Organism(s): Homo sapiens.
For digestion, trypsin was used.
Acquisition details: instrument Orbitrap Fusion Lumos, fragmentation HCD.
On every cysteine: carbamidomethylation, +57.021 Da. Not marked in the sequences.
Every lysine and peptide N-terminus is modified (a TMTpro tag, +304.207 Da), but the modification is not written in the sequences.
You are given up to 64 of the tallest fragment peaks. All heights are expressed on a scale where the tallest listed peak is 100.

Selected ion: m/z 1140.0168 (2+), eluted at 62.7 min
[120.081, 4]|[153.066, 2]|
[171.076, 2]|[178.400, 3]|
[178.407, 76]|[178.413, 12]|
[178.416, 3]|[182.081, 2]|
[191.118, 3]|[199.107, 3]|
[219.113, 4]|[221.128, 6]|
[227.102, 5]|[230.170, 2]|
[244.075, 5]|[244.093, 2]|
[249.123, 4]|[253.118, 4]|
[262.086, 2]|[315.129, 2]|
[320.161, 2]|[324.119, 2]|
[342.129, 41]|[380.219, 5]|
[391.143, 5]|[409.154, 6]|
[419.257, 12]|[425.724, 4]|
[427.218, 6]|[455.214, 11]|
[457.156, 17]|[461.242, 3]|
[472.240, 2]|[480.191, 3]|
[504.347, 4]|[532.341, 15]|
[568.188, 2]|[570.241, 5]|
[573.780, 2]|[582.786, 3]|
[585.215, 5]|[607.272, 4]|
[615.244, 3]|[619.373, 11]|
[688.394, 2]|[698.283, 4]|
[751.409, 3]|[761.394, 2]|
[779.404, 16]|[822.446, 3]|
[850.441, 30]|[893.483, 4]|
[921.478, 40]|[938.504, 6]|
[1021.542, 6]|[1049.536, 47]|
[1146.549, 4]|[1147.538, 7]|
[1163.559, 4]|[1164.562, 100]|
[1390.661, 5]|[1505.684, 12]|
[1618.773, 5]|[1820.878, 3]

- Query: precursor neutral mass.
  It is 2278.019 Da, since (m/z − 1.00728) × 2 gives that value.

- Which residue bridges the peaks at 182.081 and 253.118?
  Observed difference: 71.037. Matching residue: alanine (A). Residue mass: 71.037.

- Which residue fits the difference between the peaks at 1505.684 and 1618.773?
  The step is 113.089; leucine or isoleucine (L/I) has residue mass 113.084 and matches it.

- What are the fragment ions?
  y1 +Y 182.081
y2 +A 253.118
b1 +N 419.257
b2 +I 532.341
b3 +S 619.373
b4 +C 779.404
b5 +A 850.441
b6 +A 921.478
b7 +Q 1049.536
b8 +D 1164.562
b10 +PE 1390.661
b11 +D 1505.684
b12 +L 1618.773
b4-H2O 761.394
b8-H2O 1146.549
b8-NH3 1147.538
a2 504.347
a4 751.409
a5 822.446
a6 893.483
a7 1021.542
internal-FA-CO 191.118
internal-PE-CO 199.107
internal-FA 219.113
internal-TF-CO 221.128
internal-PE 227.102
internal-CT-H2O 244.075
internal-QD 244.093
internal-TF 249.123
internal-CT 262.086
internal-AQD 315.129
internal-TFA 320.161
internal-DPE-H2O 324.119
internal-DPE 342.129
internal-CTF-H2O 391.143
internal-CTF 409.154
internal-PEDL 455.214
internal-DPED 457.156
internal-CTFA 480.191
internal-PEDLC 615.244
immonium F 120.081

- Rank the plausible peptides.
  NISCAAQDPEDLCTFAY - 0.99

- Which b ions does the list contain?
  b1, b2, b3, b4, b5, b6, b7, b8, b10, b11 and b12.